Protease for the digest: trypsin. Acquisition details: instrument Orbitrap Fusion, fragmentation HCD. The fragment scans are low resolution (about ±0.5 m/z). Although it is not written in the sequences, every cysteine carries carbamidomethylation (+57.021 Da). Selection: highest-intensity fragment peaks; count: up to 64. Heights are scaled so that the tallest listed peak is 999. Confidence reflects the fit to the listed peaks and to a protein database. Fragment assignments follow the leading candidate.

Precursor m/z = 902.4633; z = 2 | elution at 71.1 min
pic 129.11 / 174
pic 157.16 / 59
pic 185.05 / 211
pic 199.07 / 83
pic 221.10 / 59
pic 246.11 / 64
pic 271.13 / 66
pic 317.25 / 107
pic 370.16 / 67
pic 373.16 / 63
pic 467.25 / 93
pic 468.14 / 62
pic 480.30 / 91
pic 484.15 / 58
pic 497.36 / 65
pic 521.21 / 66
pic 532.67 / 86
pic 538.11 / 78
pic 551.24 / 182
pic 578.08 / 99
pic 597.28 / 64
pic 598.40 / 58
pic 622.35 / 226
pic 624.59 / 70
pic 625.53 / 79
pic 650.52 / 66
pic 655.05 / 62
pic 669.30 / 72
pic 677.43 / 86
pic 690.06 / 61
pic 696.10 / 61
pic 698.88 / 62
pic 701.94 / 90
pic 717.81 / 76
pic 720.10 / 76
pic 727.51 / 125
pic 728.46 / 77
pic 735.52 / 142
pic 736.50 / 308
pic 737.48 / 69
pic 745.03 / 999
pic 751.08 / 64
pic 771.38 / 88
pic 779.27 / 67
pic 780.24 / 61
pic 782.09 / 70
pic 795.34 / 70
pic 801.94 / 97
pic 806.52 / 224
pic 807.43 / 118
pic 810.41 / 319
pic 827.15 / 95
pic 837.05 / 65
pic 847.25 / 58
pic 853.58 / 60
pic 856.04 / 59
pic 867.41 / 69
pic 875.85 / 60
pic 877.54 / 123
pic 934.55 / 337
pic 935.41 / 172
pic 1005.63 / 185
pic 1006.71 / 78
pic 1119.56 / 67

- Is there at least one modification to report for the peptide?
  None.

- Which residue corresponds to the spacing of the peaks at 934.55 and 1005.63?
  The spacing comes out at 71.08. That corresponds to alanine (A), residue mass 71.04.

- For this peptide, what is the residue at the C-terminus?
  Arginine [R].

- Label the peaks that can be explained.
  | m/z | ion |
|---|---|
| 246.11 | y2 |
| 317.25 | y3 |
| 480.30 | y4 |
| 551.24 | y5 |
| 622.35 | y6 |
| 735.52 | y7 |
| 806.52 | y8 |
| 877.54 | y9 |
| 934.55 | y10 |
| 1005.63 | y11 |
| 1119.56 | y12 |
| 745.03 | y16^2 |
| 810.41 | y17^2 |
| 185.05 | b2 |
| 853.58 | b9-17 |
| 771.38 | a8 |
| 807.43 | y8 isotope |
| 935.41 | y10 isotope |
| 1006.71 | y11 isotope |

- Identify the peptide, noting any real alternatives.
  IAMPTNGNAGAALAAYAAR (0.99)

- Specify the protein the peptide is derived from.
  Threonine synthase (N4G62_03115, A0ABU5LM61, Sphingomonas sanguinis), residues 134 to 152; the same sequence is also encoded elsewhere (other genes: 4).